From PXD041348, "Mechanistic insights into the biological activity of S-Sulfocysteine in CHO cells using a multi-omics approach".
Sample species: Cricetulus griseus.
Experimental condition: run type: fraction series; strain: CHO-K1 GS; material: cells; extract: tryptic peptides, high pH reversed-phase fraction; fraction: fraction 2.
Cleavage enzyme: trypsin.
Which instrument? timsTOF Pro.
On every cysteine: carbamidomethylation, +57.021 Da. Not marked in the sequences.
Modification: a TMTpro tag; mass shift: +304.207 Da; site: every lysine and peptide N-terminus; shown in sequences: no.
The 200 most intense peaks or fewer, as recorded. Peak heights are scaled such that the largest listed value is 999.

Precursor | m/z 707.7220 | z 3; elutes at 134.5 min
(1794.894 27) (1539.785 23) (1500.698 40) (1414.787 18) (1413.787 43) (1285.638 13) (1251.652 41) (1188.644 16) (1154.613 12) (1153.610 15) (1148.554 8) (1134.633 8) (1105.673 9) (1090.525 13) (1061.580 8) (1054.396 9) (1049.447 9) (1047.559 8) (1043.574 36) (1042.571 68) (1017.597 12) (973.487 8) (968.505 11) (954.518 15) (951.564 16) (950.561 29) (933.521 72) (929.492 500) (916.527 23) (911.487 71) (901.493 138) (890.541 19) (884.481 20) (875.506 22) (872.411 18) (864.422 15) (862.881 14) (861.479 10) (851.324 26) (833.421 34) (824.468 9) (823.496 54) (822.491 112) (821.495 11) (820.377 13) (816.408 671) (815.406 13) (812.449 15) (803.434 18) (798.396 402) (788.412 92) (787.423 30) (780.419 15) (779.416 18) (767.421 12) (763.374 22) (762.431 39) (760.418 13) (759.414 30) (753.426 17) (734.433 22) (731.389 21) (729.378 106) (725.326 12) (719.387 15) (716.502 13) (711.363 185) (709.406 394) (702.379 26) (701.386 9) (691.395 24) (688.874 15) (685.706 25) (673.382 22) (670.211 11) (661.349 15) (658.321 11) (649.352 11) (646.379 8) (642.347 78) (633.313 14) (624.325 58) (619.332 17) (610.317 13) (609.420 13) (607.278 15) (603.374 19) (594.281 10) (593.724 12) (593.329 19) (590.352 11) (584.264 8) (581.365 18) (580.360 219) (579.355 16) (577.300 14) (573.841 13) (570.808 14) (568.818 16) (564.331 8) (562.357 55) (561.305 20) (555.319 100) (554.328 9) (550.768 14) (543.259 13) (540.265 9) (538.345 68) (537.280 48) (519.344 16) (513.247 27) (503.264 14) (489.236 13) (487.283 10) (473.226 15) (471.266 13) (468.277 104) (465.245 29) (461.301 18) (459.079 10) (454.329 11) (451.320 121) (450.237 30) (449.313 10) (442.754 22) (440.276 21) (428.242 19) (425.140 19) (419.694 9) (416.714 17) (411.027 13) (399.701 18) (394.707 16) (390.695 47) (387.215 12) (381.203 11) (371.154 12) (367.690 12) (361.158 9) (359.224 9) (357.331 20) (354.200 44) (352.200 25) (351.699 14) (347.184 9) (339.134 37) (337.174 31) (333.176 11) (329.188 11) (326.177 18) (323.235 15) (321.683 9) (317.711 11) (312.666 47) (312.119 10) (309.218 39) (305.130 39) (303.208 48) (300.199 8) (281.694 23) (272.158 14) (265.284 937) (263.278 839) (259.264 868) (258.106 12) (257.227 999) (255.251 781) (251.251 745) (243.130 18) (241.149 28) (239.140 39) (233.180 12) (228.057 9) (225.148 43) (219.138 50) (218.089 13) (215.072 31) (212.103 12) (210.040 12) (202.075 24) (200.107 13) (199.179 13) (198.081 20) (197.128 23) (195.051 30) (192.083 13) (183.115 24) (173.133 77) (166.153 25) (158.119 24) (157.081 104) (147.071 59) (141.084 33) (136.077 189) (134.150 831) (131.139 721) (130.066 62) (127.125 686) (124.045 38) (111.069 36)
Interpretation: YSSSSLLEQLEEK
How sure: confident, 99%
PTMs: only the fixed ones | Calculated mass: 2120.1498 Da | Bonds covered: 12 of 12 | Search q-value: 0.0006 | Order not fixed by the main ion series: none
Ion assignments: 451.320: y1 +K | 580.360: y2 +E | 709.406: y3 +E | 822.491: y4 +L | 950.561: y5 +Q | 468.277: b1 +Y | 555.319: b2 +S | 642.347: b3 +S | 729.378: b4 +S | 816.408: b5 +S | 929.492: b6 +L | 1042.571: b7 +L | 562.357: y2-H2O | 691.395: y3-H2O | 933.521: y5-NH3 | 1061.580: y6-H2O | 624.325: b3-H2O | 711.363: b4-H2O | 798.396: b5-H2O | 911.487: b6-H2O | 1153.610: b8-H2O | 440.276: a1 | 788.412: a5 | 901.493: a6 | 136.077: Imm-Y | 127.125: reporter ion | 131.139: reporter ion | 134.150: reporter ion | 581.365: y2 isotope | 823.496: y4 isotope | 951.564: y5 isotope | 1043.574: b7 isotope | 1154.613: b8-H2O isotope